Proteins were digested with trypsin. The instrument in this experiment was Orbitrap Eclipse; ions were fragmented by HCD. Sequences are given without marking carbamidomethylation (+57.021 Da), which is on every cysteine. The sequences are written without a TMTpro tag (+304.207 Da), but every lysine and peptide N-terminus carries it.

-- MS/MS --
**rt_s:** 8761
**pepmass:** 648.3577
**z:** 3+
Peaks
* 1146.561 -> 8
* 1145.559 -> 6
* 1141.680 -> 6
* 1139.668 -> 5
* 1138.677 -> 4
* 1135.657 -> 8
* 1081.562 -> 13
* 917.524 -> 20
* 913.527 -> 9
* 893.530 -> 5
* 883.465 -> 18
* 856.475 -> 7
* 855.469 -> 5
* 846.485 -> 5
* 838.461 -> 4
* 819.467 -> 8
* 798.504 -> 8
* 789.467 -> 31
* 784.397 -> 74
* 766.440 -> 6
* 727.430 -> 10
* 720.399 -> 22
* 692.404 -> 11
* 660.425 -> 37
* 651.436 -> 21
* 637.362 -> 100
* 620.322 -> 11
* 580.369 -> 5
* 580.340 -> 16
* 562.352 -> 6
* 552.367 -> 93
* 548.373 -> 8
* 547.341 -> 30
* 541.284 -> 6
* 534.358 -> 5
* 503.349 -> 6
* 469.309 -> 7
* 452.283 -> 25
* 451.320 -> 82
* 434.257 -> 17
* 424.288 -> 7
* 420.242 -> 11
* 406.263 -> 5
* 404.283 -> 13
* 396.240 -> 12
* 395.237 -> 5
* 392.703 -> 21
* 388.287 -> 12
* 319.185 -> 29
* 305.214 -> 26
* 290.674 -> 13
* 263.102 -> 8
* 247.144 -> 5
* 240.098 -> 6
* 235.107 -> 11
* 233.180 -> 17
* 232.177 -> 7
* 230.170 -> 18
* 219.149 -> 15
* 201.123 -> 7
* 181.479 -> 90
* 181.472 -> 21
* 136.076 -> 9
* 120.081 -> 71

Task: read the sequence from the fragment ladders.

The precursor at m/z 648.3577, charge 3+, has a neutral mass of 1942.051 Da.

The y ions, taken from the C-terminus, build up from water plus a proton (19.018):
y1 451.320: +432.302 = K(+304.21)
y2 552.367: +101.047 = T
y3 651.436: +99.069 = V
y4 798.504: +147.068 = F
y5 913.527: +115.023 = D
From the final y ion to the full peptide (MH+): 1029.53 = an open gap

b ladder as read from the N-terminus, with a proton (1.007) as the base:
b1 452.283: +451.276 = F with the terminal +304.21
b2 580.340: +128.057 = Q
b3 637.362: +57.022 = G
b4 784.397: +147.035 = M(+15.99)
b5 883.465: +99.068 = V
b7 1145.559: +262.094 = a gap that could be D + F, or M + M

b 883.465 plus y 913.527 differs from the neutral mass plus two protons by 147.07 = F

The peptide in the match is FQGM[Oxidation]VFDFVTK, at 1942.052 Da by calculation.

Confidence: 99%
Fragment ions: 120.08 is F immonium, 201.12 is int VT, 219.15 is int VF-CO, 235.11 is int FD-CO, 247.14 is int VF, 263.10 is int FD, 305.21 is cleaved tag, 424.29 is a1, 451.32 is y1, 452.28 is b1, 534.36 is y2-H2O, 552.37 is y2, 580.34 is b2, 637.36 is b3, 651.44 is y3, 720.40 is b4-CH4SO, 784.40 is b4, 798.50 is y4, 819.47 is b5-CH4SO, 855.47 is a5, 883.47 is b5, 913.53 is y5, 1081.56 is b7-CH4SO, 1145.56 is b7, 1146.56 is b7 iso1